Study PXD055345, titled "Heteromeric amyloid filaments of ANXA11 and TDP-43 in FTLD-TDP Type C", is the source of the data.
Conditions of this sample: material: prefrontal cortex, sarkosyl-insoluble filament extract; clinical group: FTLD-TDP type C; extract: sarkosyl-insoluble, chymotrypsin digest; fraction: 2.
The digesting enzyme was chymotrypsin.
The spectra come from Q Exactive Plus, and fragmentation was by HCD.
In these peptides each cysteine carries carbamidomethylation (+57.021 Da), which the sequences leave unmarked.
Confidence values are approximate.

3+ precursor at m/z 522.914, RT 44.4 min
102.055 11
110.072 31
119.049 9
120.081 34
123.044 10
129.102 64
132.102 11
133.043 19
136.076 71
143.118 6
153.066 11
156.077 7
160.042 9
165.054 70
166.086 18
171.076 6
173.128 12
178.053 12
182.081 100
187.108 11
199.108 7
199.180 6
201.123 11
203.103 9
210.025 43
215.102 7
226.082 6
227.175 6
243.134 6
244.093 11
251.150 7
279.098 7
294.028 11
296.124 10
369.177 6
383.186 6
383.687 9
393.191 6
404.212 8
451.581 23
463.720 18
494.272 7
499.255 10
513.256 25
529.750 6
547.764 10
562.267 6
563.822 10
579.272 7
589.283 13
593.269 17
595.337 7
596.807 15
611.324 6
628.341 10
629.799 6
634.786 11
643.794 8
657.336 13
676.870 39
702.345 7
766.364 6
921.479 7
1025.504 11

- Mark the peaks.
  immonium E 102.055 | immonium H 110.072 | immonium C(cam) 133.043 | immonium Y 136.076 | y1 182.081 | internal PN[Deamidated]GV 369.177 | b8++ 463.720 | b4 494.272 | b9++ 513.256 | b10++ 593.269 | b11-H2O++ 634.786 | b11++ 643.794 | b5 657.336 | b9 1025.504

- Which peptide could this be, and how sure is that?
  VKEHYPN[Deamidated]GVCTVY - probable